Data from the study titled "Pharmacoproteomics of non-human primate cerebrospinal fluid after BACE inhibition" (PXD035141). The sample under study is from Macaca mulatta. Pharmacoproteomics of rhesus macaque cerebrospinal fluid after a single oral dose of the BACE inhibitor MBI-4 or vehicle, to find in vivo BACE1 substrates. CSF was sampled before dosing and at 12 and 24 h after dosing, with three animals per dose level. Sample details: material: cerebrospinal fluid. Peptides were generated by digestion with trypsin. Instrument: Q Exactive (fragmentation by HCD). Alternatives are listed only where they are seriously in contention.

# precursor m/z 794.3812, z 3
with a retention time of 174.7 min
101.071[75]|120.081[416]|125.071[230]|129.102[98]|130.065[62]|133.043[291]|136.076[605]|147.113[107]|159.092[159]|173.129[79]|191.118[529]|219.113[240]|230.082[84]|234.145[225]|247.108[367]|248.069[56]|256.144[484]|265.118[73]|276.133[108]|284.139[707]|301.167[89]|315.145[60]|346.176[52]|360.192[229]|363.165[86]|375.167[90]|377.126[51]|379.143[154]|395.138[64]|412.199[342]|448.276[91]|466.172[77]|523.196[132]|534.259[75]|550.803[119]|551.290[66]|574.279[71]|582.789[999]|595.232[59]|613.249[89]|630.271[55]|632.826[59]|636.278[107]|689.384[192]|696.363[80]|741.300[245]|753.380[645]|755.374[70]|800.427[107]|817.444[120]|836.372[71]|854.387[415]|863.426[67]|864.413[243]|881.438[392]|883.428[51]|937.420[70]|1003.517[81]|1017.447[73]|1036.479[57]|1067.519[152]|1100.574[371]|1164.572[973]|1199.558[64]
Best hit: AFC[Carbamidomethyl]SFQIYTVPWQGTM[Oxidation]TLSK [confident, 99%]
Intensity explained: 87%; Cleavages seen: 15 of 19; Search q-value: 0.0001
Peaks accounted for: y1 at 147.11, y2 at 234.15, y4 at 448.28, y6 at 696.36, y7 at 753.38, y8 at 881.44, y9 at 1067.52, y9++ at 534.26, y10 at 1164.57, y10++ at 582.79, b2 at 219.11, b3 at 379.14, b4 at 466.17, b5 at 613.25, b6 at 741.30, b7 at 854.39, b8 at 1017.45, y1-H2O at 129.10, y7-CH4SO at 689.38, y8-CH4SO at 817.44, y8-H2O at 863.43, y8-NH3 at 864.41, y9-CH4SO at 1003.52, y10-CH4SO at 1100.57, y10-NH3++ at 574.28, y13-H2O++ at 755.37, b5-H2O at 595.23, b7-H2O at 836.37, b10-H2O at 1199.56, a2 at 191.12, YT-H2O internal at 247.11, C[Carbamidomethyl]S internal at 248.07, PW-CO internal at 256.14, YT internal at 265.12, FQ internal at 276.13, PW internal at 284.14, WQ internal at 315.15, SFQ internal at 363.17, FC[Carbamidomethyl]S-H2O internal at 377.13, FC[Carbamidomethyl]S internal at 395.14, PWQ internal at 412.20, C[Carbamidomethyl]SFQ internal at 523.20, immonium Q at 101.07, immonium F at 120.08, immonium C(cam) at 133.04, immonium Y at 136.08, immonium W at 159.09